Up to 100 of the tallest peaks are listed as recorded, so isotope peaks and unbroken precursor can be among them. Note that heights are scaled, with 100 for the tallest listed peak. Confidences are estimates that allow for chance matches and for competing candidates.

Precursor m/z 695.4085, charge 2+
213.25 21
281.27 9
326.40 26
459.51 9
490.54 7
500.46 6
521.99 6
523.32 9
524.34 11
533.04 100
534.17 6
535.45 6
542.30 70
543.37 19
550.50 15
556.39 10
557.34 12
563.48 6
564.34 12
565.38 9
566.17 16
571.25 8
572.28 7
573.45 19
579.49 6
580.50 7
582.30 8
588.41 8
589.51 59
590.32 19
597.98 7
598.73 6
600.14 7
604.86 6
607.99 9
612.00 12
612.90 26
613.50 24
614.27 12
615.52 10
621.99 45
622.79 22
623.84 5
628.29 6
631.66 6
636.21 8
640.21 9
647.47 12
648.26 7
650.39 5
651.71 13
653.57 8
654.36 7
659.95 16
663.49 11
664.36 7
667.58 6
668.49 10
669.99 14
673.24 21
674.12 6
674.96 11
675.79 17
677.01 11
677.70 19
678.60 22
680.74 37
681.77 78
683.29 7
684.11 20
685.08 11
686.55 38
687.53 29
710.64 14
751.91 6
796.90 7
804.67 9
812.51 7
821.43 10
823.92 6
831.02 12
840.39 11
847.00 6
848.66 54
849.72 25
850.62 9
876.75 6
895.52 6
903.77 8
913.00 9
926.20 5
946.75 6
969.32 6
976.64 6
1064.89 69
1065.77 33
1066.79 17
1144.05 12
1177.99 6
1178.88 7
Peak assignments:
y5	542.30
y6	613.50
y7	710.64
y10	1064.89
y10^2	533.04
y11^2	589.51
b2	213.25
b3	326.40
b6	680.74
b8	848.66
b12^2	621.99
b6-NH3	663.49
b5 or y5-H2O	524.34
precursor-H2O^2	686.55
y5 iso1	543.37
b8 iso1	849.72
y10 iso1	1065.77
Potential peptides:
  VLLPTRPAPPTVE (99%)
PTMs: none; Species: Homo sapiens; Specificity: one end was not made by the enzyme; Stretches of unproven order: V1-L2, P4-R6, P9-V12

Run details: The sample derives from Homo sapiens. The sample: material: neurons. Cleavage enzyme: trypsin. Data were collected with CID fragmentation on LTQ Orbitrap Velos. MS2 resolution: low (0.5 m/z tolerance).